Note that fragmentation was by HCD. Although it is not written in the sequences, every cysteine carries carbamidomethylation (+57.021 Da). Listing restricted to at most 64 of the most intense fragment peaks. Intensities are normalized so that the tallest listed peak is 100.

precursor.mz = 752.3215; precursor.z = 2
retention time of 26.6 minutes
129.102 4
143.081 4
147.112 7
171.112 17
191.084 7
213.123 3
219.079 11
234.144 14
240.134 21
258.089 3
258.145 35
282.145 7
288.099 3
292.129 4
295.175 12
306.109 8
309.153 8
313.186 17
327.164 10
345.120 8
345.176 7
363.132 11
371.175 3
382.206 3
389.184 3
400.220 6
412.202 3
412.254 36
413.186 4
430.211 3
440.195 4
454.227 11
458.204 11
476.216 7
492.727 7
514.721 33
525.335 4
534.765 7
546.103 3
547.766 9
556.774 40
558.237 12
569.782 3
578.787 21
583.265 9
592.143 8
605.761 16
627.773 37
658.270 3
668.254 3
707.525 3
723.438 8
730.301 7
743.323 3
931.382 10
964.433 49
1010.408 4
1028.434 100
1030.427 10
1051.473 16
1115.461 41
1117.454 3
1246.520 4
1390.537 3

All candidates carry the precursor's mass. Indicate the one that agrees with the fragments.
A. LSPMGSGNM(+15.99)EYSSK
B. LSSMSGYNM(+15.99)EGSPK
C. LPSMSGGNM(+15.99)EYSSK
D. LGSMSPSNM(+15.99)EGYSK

D
Match counts for b and y ions: 4 for A, 2 for B, 4 for C and 16 for D.

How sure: 0.99
Interpreted peaks: 129.10 (y1-H2O); 147.11 (y1); 171.11 (b2); 191.08 (int. SM-CO); 219.08 (int. SM); 234.14 (y2); 240.13 (b3-H2O); 258.15 (b3); 288.10 (int. SMS-H2O); 306.11 (int. SMS); 363.13 (int. GSMS); 371.18 (b4-H2O); 389.18 (b4); 454.23 (y4); 458.20 (b5-H2O); 476.22 (b5); 514.72 (y9++); 558.24 (y10++); 583.27 (y5); 658.27 (y12-H2O++); 730.30 (y6); 743.32 (p-H2O++); 931.38 (y8); 964.43 (y9-CH4SO); 1010.41 (y9-H2O); 1028.43 (y9); 1115.46 (y10); 1246.52 (y11); 1390.54 (y13)